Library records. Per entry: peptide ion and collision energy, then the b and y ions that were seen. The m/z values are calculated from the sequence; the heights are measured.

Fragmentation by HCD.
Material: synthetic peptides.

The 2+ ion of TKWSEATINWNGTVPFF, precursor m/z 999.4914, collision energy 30
[
(230.1499 | 6) b2
(313.1547 | 41) y2
(410.2074 | 100) y3
(416.2292 | 6) b3
(632.3038 | 8) b5
(666.3226 | 4) b11^2
(703.3409 | 10) b6
(804.3887 | 9) b7
(917.4727 | 12) b8
(1031.5156 | 8) b9
(1217.5950 | 10) b10
(1331.6378 | 8) b11
(1489.7070 | 6) b13
(1582.7537 | 9) y14
(1588.7754 | 8) b14
]

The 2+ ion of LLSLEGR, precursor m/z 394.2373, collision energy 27
[
(175.1190 | 2) y1
(227.1754 | 16) b2
(232.1404 | 9) y2
(237.6372 | 1) y4^2
(281.1532 | 1) y5^2
(314.2074 | 2) b3
(337.6952 | 1) y6^2
(361.1830 | 7) y3
(474.2671 | 8) y4
(561.2991 | 100) y5
(674.3832 | 13) y6
]

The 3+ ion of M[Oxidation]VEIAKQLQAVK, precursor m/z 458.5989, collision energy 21
[
(147.1128 | 8) y1
(246.1812 | 1) y2
(247.1111 | 16) b2
(279.6841 | 1) y5^2
(317.2183 | 4) y3
(343.7134 | 5) y6^2
(344.6885 | 1) b6^2
(376.1537 | 7) b3
(407.7609 | 6) y7^2
(408.7178 | 2) b7^2
(443.2794 | 19) y8^2
(445.2769 | 7) y4
(465.2599 | 1) b8^2
(489.2378 | 3) b4
(499.8215 | 26) y9^2
(529.2892 | 2) b9^2
(558.3610 | 8) y5
(560.2748 | 4) b5
(564.3428 | 100) y10^2
(613.8770 | 23) y11^2
(686.4196 | 7) y6
(688.3698 | 2) b6
(814.5145 | 1) y7
]

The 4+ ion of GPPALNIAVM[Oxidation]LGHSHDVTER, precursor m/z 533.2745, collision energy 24
[
(155.0815 | 10) b2
(175.1190 | 1) y1
(252.1343 | 1) b3
(323.1714 | 1) b4
(405.2092 | 1) y3
(433.2033 | 1) y11^3
(436.2554 | 1) b5
(466.2261 | 1) y12^3
(489.9052 | 1) y13^3
(490.7309 | 1) y8^2
(504.2776 | 1) y4
(527.5999 | 1) y14^3
(550.2984 | 2) b6
(565.6141 | 1) y15^3
(575.7836 | 2) y10^2
(603.3088 | 2) y16^3
(619.3046 | 1) y5
(626.9879 | 3) y17^3
(644.3475 | 1) b13^2
(649.3013 | 5) y11^2
(659.3388 | 100) y18^3
(663.3824 | 2) b7
(698.8355 | 8) y12^2
(734.3541 | 8) y13^2
(790.8961 | 2) y14^2
(843.3955 | 1) y7
(847.9176 | 3) y15^2
(904.4596 | 2) y16^2
(939.9781 | 1) y17^2
]

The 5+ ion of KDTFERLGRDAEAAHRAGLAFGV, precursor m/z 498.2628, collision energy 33
[
(118.0863 | 59) y1
(173.0921 | 1) b3^2
(175.1077 | 47) y2
(244.1292 | 2) b2
(322.1761 | 3) y3
(389.1981 | 1) b6^2
(406.8790 | 1) b10^3
(473.5723 | 1) b12^3
(492.2453 | 6) b4
(497.2513 | 1) b13^3
(514.2708 | 2) y15^3
(552.3015 | 2) b9^2
(609.8149 | 7) b10^2
(618.6503 | 4) b16^3
(621.2878 | 1) b5
(642.3294 | 6) b17^3
(645.3335 | 1) b11^2
(661.3365 | 7) b18^3
(699.0312 | 42) b19^3
(709.8548 | 2) b12^2
(715.0434 | 1) y20^3
(722.7103 | 100) b20^3
(748.7260 | 2) y21^3
(771.7331 | 2) b21^3
(780.8919 | 1) b14^2
(849.4213 | 1) b15^2
]

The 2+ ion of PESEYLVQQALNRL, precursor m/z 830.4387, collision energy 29
[
(227.1026 | 54) b2
(288.2030 | 9) y2
(314.1347 | 31) b3
(402.2459 | 24) y3
(443.1772 | 41) b4
(515.3300 | 21) y4
(527.8220 | 1) y9^2
(586.3671 | 35) y5
(606.2406 | 36) b5
(609.3537 | 1) y10^2
(714.4257 | 42) y6
(717.3910 | 1) y12^2
(719.3246 | 41) b6
(764.8914 | 17) b13^2
(781.9123 | 1) y13^2
(818.3931 | 21) b7
(842.4843 | 100) y7
(941.5527 | 83) y8
(946.4517 | 7) b8
(1054.6367 | 58) y9
(1074.5103 | 5) b9
(1145.5474 | 6) b10
(1217.7001 | 40) y10
(1258.6313 | 3) b11
(1346.7427 | 13) y11
(1372.6743 | 1) b12
(1433.7747 | 49) y12
(1562.8173 | 11) y13
]

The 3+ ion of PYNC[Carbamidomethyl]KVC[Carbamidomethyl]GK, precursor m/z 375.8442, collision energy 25
[
(147.1128 | 38) y1
(204.1343 | 9) y2
(261.1234 | 12) b2
(296.1678 | 8) y5^2
(332.1496 | 12) b5^2
(364.1649 | 19) y3
(375.1663 | 13) b3
(376.1831 | 100) y6^2
(433.2046 | 37) y7^2
(463.2333 | 31) y4
(514.7363 | 60) y8^2
(751.3589 | 11) y6
]